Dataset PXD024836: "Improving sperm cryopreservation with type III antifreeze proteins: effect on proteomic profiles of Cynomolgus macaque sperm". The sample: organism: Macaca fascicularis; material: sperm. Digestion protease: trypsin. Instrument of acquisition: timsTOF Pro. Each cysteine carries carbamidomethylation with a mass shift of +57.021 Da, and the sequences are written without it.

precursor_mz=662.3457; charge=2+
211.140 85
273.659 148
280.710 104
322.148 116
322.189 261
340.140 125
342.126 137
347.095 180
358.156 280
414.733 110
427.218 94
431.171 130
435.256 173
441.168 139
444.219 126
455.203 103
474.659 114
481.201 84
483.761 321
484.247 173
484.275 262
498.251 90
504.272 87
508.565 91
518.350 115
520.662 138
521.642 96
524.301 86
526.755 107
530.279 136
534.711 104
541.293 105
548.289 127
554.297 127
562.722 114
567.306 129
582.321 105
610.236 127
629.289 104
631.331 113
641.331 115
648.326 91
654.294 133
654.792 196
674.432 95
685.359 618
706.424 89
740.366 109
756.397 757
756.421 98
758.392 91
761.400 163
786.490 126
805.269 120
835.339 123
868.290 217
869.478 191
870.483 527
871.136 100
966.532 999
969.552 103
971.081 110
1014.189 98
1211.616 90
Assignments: 966.532 [y8+], 756.397 [y6+], 685.359 [y5+], 483.761 [y8++], 358.156 [b3+], 322.189 [y2+], 869.478 [y7+], 342.126 [int(DEP)], 548.289 [y9++], 455.203 [b4+]
Interpretation: LDEPLASYIFR
Probability correct: 99%
Monoisotopic mass: 1322.6871 Da
Matched intensity: 35%
Residues the ladder does not order: L1-D2, S7-I9, F10-R11